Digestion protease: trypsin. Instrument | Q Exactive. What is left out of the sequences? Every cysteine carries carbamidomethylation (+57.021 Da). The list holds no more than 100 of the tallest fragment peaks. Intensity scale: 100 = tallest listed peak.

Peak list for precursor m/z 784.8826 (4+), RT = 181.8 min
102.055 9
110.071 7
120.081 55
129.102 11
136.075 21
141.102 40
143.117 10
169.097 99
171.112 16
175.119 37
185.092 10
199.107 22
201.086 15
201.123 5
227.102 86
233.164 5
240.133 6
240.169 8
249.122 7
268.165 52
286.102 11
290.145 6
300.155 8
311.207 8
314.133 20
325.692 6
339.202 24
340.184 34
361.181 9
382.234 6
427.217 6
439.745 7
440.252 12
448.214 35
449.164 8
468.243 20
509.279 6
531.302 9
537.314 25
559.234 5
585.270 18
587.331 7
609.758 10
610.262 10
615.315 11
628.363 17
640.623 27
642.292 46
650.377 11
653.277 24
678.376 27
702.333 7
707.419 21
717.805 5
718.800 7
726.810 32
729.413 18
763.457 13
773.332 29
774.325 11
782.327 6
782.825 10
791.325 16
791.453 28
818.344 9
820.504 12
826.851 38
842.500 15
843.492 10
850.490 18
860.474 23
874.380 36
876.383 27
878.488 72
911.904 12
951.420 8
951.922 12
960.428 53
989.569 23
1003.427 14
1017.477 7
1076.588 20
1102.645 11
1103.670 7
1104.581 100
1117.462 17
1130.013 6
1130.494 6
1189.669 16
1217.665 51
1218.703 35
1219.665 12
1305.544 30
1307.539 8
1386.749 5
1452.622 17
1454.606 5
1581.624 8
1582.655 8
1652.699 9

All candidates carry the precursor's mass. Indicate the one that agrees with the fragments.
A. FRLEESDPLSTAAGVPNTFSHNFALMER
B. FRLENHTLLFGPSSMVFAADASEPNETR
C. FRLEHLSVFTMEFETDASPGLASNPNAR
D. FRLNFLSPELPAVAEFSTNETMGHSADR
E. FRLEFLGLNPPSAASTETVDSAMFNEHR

FRLNFLSPELPAVAEFSTNETMGHSADR, option D.

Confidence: 0.99
Explained peaks:
175.12 → y1 +R
290.15 → y2 +D
361.18 → y3 +A
448.21 → y4 +S
585.27 → y5 +H
642.29 → y6 +G
773.33 → y7 +M
874.38 → y8 +T
1003.43 → y9 +E
1117.46 → y10 +N
559.23 → y10++
609.76 → y11++ +T
1305.54 → y12 +S
653.28 → y12++
1452.62 → y13 +F
726.81 → y13++
791.33 → y14++ +E
1652.70 → y15 +A
826.85 → y15++
876.38 → y16++ +V
911.90 → y17++ +A
960.43 → y18++ +P
640.62 → y18+++
1130.01 → y21++ +PEL
531.30 → b4
678.38 → b5 +F
791.45 → b6 +L
878.49 → b7 +S
439.75 → b7++
1104.58 → b9 +PE
1217.67 → b10 +L
717.81 → y13-H2O++
782.33 → y14-H2O++
782.83 → y14-NH3++
818.34 → y15-NH3++
951.42 → y18-H2O++
951.92 → y18-NH3++
860.47 → b7-H2O
650.38 → a5
763.46 → a6
850.49 → a7
1076.59 → a9
1189.67 → a10
141.10 → internal-PA-CO
143.12 → internal-AV-CO
169.10 → internal-PA
171.11 → internal-AV
185.09 → internal-SP
199.11 → internal-PE-CO
201.09 → internal-AE
201.12 → internal-LS
227.10 → internal-PE
268.17 → internal-PAV
300.16 → internal-VAE
314.13 → internal-SPE
339.20 → internal-PAVA
340.18 → internal-PEL
427.22 → internal-LSPE
468.24 → internal-PAVAE
615.32 → internal-PAVAEF
102.06 → E immonium
110.07 → H immonium
120.08 → F immonium
610.26 → y11++ isotope
Probably co-isolated: DTSYLFITGPEVVK, charge 2, m/z 784.91; its peaks: y6 628.36, y7 729.41, y8 842.50, y9 989.57, y10 1102.65